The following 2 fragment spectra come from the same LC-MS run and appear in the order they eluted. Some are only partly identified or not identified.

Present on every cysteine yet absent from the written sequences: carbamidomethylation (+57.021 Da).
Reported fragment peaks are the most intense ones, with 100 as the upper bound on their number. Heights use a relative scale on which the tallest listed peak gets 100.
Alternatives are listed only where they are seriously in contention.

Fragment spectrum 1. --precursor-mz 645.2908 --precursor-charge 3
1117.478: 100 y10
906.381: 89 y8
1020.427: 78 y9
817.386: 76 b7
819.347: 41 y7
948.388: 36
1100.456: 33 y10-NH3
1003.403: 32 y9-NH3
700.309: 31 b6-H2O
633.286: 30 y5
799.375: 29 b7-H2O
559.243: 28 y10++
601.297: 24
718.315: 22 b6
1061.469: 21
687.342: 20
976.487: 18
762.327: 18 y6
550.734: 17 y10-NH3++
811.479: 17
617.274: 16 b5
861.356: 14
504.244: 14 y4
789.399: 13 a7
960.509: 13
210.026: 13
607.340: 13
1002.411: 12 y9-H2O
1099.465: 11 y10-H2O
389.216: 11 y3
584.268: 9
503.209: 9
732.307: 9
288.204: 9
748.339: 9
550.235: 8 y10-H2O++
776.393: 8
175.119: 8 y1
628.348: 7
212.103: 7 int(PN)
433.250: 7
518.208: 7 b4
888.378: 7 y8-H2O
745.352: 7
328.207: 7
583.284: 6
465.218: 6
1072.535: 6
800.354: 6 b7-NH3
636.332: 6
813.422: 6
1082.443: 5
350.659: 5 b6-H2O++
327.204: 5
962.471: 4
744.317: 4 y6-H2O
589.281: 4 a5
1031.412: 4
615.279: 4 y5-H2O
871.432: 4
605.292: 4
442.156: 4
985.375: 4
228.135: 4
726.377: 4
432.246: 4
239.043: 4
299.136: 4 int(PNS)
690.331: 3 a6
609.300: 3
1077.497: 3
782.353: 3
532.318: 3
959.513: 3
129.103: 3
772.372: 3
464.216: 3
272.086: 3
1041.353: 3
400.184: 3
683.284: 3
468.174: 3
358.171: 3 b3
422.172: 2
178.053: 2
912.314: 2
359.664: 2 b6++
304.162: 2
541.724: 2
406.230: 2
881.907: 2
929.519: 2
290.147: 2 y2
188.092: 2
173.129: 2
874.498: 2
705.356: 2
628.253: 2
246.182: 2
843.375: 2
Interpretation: KDNCVTVPNSGQ(+0.98)EDVDR
Confidence in the match: 99%
Chemical formula: C76H124N24O33S

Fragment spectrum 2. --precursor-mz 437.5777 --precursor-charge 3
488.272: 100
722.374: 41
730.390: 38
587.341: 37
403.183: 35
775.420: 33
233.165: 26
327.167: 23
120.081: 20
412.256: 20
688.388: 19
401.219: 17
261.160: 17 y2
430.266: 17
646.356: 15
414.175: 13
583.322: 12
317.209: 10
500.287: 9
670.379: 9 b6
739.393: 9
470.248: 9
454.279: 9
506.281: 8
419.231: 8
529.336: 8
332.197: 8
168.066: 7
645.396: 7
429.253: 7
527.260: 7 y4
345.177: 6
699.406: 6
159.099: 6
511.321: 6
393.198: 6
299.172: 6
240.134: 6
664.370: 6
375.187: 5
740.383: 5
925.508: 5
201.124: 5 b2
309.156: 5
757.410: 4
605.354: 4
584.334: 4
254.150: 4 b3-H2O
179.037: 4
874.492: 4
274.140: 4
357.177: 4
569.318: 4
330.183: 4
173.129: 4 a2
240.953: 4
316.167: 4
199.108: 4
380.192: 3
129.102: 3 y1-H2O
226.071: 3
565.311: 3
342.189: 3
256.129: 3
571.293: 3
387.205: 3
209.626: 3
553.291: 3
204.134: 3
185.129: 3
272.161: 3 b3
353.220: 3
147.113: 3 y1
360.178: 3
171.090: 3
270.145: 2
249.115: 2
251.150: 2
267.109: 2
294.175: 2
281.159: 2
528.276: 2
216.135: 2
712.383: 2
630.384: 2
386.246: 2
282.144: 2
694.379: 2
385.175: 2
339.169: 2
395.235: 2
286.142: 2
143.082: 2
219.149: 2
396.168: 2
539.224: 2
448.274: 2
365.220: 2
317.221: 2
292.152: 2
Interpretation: SLAELRIHENK via the M+1 peak
Confidence in the match: 25%

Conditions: This one is from Homo sapiens. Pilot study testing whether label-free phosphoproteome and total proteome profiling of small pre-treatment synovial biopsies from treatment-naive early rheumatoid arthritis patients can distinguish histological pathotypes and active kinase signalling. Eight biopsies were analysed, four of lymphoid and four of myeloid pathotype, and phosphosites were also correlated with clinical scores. The sample: material: synovial tissue biopsy; clinical group: rheumatoid arthritis, myeloid pathotype; treatment: none (treatment-naive); extract: total proteome. Digested with trypsin. Instrument of acquisition: Q Exactive.